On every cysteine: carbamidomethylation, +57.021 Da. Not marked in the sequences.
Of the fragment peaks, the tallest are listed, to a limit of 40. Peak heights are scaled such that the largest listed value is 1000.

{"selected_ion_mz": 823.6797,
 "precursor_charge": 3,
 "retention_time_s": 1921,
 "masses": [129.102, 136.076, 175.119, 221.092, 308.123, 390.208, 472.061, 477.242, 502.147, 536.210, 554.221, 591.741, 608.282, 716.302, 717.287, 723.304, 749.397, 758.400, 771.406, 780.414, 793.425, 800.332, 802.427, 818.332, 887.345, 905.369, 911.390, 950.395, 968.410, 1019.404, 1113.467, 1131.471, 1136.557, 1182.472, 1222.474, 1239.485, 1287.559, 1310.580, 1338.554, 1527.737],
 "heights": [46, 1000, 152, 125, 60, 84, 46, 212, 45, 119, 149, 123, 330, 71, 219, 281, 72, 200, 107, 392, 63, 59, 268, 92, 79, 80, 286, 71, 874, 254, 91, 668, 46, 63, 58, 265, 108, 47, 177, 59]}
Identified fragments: y1 at 175.12, y3 at 390.21, y4 at 477.24, y5 at 608.28, y6 at 723.30, y8 at 911.39, y9 at 968.41, y10 at 1131.47, y12 at 1287.56, b5 at 554.22, b6 at 717.29, b7 at 818.33, b8 at 905.37, b9 at 1019.40, b10 at 1182.47, b10^2 at 591.74, b11 at 1239.49, b12 at 1338.55, y9-H2O at 950.40, y10-H2O at 1113.47, b5-H2O at 536.21, b7-H2O at 800.33, b8-H2O at 887.35, b11-NH3 at 1222.47, int(YG) at 221.09, int(YGS) at 308.12, imm(Y) at 136.08
Sequence: HDN(deam)SVYTSNYGVYGSTDMSSQR
Confidence in the match: 0.90
Molecular formula: C102H149N29O41S; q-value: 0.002; Measured neutral mass: 2468.017 Da; Order not shown by the fragments: H1-V5, S15-T16, S20-Q21

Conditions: Proteins were proteolysed with trypsin. Source instrument: Orbitrap Fusion.